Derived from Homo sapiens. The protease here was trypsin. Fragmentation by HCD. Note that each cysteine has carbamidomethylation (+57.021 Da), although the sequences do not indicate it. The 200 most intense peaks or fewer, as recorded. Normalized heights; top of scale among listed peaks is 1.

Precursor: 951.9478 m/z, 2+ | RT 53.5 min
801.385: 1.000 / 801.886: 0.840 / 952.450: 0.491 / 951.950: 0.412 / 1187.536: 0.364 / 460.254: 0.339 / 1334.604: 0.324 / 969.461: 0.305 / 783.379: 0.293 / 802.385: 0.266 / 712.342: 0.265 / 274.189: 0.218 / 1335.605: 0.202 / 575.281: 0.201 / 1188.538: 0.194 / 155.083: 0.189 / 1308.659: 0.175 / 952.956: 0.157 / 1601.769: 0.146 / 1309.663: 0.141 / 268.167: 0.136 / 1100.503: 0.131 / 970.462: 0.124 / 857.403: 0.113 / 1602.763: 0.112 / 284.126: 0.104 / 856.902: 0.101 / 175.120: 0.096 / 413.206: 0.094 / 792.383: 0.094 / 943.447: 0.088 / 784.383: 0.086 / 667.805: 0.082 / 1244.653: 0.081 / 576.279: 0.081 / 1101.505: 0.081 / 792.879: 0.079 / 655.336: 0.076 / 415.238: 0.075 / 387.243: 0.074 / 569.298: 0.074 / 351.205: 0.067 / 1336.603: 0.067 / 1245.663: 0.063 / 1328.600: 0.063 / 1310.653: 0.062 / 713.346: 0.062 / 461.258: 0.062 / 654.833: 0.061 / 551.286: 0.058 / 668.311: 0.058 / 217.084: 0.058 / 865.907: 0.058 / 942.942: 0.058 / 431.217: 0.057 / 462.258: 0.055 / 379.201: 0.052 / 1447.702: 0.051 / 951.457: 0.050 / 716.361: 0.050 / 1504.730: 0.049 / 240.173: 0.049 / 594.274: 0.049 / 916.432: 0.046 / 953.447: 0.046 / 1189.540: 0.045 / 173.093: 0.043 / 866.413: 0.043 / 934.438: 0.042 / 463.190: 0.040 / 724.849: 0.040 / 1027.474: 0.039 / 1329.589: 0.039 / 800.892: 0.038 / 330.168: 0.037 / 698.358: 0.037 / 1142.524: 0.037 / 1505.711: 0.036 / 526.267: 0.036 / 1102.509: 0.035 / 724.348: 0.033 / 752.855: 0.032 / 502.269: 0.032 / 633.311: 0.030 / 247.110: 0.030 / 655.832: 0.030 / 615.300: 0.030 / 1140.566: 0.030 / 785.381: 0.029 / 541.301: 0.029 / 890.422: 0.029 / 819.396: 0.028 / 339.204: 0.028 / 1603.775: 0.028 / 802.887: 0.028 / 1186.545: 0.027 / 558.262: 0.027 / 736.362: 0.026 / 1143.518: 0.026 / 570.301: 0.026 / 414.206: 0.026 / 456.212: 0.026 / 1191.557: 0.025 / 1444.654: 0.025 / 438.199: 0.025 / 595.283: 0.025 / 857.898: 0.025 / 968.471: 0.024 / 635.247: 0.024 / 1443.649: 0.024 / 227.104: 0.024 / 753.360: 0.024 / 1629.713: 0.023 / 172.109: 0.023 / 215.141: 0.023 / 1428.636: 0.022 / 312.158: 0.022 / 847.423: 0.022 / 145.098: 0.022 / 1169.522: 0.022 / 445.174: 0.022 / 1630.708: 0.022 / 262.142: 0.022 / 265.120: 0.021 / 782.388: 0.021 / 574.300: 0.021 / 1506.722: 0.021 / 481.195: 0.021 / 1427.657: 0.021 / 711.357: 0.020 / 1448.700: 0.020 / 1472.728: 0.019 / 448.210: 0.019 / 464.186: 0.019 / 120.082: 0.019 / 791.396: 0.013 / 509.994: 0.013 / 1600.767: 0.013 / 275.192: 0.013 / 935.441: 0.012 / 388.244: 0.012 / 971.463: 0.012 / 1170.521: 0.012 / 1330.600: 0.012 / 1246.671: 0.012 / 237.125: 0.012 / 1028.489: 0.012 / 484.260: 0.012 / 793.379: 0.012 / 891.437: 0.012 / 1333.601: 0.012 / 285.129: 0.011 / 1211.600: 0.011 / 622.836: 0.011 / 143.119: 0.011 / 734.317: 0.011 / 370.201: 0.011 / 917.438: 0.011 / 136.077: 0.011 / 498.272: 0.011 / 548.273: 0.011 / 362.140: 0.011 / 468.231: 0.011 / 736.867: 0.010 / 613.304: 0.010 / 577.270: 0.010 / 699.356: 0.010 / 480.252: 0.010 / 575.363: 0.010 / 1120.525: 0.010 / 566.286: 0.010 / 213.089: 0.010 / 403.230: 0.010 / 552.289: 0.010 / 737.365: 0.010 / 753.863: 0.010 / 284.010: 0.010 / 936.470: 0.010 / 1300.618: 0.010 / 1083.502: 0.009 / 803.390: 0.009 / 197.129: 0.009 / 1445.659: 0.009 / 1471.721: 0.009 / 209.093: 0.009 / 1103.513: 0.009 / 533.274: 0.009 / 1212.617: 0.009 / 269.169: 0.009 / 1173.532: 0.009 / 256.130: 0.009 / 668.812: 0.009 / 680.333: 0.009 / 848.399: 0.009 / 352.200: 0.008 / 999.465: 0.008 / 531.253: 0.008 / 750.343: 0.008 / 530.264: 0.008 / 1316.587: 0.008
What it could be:
1. ATEPGLFSMWAHN[Deamidated]GEVR - 99%
Chemical formula: C84H123N23O26S
Calculated mass: 1901.8730 Da
Matched intensity: 75%
Protein: Protocadherin beta-5 (PCDHB5, Q9Y5E4)
Peak annotations:
* 801.39 = y14²⁺
* 801.89 = y14²⁺+i
* 952.45 = precursor²⁺+i
* 951.95 = precursor²⁺
* 1187.54 = y10
* 460.25 = y4
* 1334.60 = y11
* 969.46 = y8
* 783.38 = y7
* 802.39 = y14²⁺+2i
* 712.34 = y6
* 274.19 = y2
* 1335.61 = y11+i
* 575.28 = y5
* 1188.54 = y10+i
* 155.08 = b2-H2O
* 952.96 = precursor²⁺+2i
* 1601.77 = y14
* 268.17 = internal-PGL
* 1100.50 = y9
* 970.46 = y8+i
* 857.40 = y15-H2O²⁺+i
* 1602.76 = y14+i
* 284.13 = b3-H2O
* 856.90 = y15-H2O²⁺
* 175.12 = y1
* 792.38 = y14-H2O²⁺
* 943.45 = precursor-H2O²⁺+i
* 784.38 = y7+i
* 667.81 = y11²⁺
* 1101.51 = y9+i
* 792.88 = y14-H2O²⁺+i
* 415.24 = internal-PGLF
* 569.30 = b6
* 1336.60 = y11+2i
* 713.35 = y6+i
* 461.26 = y4+i
* 551.29 = b6-H2O
* 668.31 = y11²⁺+i
* 865.91 = y15²⁺
* 942.94 = precursor-H2O²⁺
* 716.36 = b7
* 594.27 = y10²⁺
* 916.43 = y16²⁺
* 1189.54 = y10+2i
* 173.09 = b2
* 866.41 = y15²⁺+i
* 934.44 = b9
* 724.85 = y12²⁺+i
* 698.36 = b7-H2O
* 1102.51 = y9+2i
* 724.35 = y12²⁺
* 752.86 = y13²⁺
* 502.27 = internal-PGLFS
* 633.31 = internal-PGLFSM
* 785.38 = y7+2i
* 541.30 = a6
* 1603.78 = y14+2i
* 802.89 = y14²⁺+3i
* 570.30 = b6+i
* 456.21 = b5
* 1191.56 = b11
* 1444.65 = b13+i
* 438.20 = b5-H2O
* 857.90 = y15-H2O²⁺+2i
* 1443.65 = b13
* 227.10 = internal-EP
* 753.36 = y13²⁺+i
* 1629.71 = b15
* 145.10 = a2
* 1169.52 = y10-H2O
* 1630.71 = b15+i
* 120.08 = immonium F
* 275.19 = y2+i
* 935.44 = b9+i
* 971.46 = y8+2i
* 1170.52 = y10-H2O+i
* 793.38 = y14-H2O²⁺+2i
* 285.13 = b3-H2O+i
* 699.36 = b7-H2O+i
* 1120.53 = b10
* 403.23 = y3
* 552.29 = b6-H2O+i
* 753.86 = y13²⁺+2i
* 1445.66 = b13+2i
* 209.09 = internal-EP-H2O
* 1103.51 = y9+3i
* 269.17 = internal-PGL+i
* 668.81 = y11²⁺+2i
* 1316.59 = y11-H2O